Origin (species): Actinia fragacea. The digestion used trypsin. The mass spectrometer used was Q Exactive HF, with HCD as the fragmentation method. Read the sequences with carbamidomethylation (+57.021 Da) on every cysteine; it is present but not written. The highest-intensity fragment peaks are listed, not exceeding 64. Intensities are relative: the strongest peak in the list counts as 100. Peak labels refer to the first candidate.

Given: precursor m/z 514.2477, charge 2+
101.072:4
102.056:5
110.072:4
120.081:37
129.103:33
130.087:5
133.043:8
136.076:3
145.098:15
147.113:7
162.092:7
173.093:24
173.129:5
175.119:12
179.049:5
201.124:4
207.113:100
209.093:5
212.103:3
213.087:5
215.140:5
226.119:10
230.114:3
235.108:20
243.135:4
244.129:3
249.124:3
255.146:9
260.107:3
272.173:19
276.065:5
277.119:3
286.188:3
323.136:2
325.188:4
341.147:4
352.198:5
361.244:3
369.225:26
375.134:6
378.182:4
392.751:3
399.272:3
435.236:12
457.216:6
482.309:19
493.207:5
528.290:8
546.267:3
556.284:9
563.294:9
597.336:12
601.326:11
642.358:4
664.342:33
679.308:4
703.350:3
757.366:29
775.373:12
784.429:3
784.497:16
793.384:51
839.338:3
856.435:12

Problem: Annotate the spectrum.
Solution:
immonium Q 101.07
immonium E 102.06
immonium F 120.08
immonium Y 136.08
y1 175.12
a2 207.11
internal TQ-H2O 212.10
internal TQ 230.11
b2 235.11
internal FE-CO 249.12
y2-NH3 255.15
y2 272.17
internal FE 277.12
y3 435.24
y4-NH3 546.27
y4 563.29
y5 664.34
y6-H2O 775.37
y6 793.38

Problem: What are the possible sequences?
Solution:
1. SFETQYPR (confidence 99%)

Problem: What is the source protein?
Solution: Tropomodulin-1-like (LOC116299878, A0A6P8IEN3, Actinia tenebrosa), residues 325 to 332.

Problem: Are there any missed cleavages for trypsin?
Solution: None were missed.

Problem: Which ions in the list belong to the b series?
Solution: b2.

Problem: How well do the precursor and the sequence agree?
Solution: With a calculated m/z of 514.2458, the error comes to +3.7 ppm.